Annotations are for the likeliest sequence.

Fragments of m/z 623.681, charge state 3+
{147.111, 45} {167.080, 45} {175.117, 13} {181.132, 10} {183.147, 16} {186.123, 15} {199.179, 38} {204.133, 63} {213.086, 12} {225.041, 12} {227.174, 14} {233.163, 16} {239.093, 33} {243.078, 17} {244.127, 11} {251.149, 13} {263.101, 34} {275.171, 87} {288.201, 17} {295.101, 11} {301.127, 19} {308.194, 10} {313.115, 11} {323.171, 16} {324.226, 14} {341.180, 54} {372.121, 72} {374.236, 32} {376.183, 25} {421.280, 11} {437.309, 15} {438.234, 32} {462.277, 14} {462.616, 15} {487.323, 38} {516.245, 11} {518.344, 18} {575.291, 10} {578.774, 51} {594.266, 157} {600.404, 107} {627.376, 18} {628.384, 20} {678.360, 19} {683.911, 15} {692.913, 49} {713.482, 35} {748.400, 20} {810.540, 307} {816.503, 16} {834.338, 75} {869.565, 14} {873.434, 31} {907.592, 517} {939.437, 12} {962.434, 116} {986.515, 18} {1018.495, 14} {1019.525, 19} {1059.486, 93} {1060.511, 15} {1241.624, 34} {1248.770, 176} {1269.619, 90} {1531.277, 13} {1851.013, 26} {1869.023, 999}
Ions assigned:
m/z 147.111: y1
m/z 186.123: y2-H2O
m/z 199.179: IL-CO internal
m/z 204.133: y2
m/z 213.086: PD internal
m/z 227.174: IL internal
m/z 243.078: b2
m/z 244.127: DK internal
m/z 251.149: LH internal
m/z 275.171: y3
m/z 308.194: PPI internal
m/z 324.226: PIL internal
m/z 341.180: PDK internal
m/z 372.121: b3
m/z 374.236: y4
m/z 421.280: PPIL internal
m/z 437.309: PILL internal
m/z 438.234: PDKP internal
m/z 487.323: y5
m/z 518.344: y10++
m/z 578.774: b10++
m/z 600.404: y6
m/z 683.911: y13-H2O++
m/z 692.913: y13++
m/z 713.482: y7
m/z 748.400: b13++
m/z 810.540: y8
m/z 834.338: b7
m/z 907.592: y9
m/z 962.434: b8
m/z 1059.486: b9
m/z 1241.624: a11
m/z 1269.619: b11
m/z 1869.023: p
Candidate: [-17.0265]-QMELHPDKPPILLVAGK, probability 0.99
PTMs: cyclisation to pyroglutamate on the N-terminus
Matched intensity: 78%
Protein match: Unconventional myosin-VI (MYO6, Q9UM54)
Location: 1214-1230

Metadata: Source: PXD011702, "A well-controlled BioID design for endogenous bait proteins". The sample was sourced from Homo sapiens. Conditions of this sample: strain: HCT116; material: cells; treatment: doxorubicin and biotin; dose: doxorubicin 1 µM; biotin 50 µM; time: 24 h; medium: McCoy's 5A with dialyzed FBS; extract: streptavidin enrichment of biotinylated proteins. The sample was digested using trypsin. Acquisition was done on Q Exactive. Multiply charged fragments may be listed at their singly charged m/z, since the data were charge-deconvoluted.